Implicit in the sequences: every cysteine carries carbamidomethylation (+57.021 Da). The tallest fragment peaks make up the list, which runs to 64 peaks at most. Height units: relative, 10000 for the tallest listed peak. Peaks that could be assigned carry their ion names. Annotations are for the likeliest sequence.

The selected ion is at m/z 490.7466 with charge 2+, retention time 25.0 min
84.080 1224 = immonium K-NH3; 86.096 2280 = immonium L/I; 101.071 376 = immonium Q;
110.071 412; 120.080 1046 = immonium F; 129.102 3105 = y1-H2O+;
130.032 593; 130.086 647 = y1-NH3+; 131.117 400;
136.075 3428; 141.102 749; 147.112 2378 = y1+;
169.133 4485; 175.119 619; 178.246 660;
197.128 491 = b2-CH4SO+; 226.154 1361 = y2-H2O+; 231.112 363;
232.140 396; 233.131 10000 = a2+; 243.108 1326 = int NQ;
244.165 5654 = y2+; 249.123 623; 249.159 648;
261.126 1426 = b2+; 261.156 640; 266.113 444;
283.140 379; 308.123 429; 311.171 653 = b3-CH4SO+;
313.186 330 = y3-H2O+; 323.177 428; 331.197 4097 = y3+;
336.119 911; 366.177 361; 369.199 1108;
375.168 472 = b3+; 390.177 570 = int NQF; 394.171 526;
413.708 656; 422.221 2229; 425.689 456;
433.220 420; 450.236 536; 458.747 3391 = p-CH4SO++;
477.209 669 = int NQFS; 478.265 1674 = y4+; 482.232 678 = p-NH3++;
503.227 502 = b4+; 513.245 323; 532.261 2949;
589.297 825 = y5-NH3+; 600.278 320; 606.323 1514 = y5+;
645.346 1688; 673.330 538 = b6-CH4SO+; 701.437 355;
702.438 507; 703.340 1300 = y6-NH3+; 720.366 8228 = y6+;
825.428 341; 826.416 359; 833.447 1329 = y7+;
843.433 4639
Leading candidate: M[+15.9949]INQFSPK - confident
Chemical formula: C43H69N11O13S
Error: -1.1 ppm
Cleavages seen: 7 of 7
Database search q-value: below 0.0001
Observed mass: 979.479 Da
Order not fixed by the main ion series: none

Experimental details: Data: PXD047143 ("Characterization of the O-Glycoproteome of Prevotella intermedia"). The biological source of the sample is Prevotella intermedia ATCC 25611 = DSM 20706. Experimental condition: strain: ATCC 25611. The proteins had been digested by trypsin. The instrument was Orbitrap Fusion Lumos.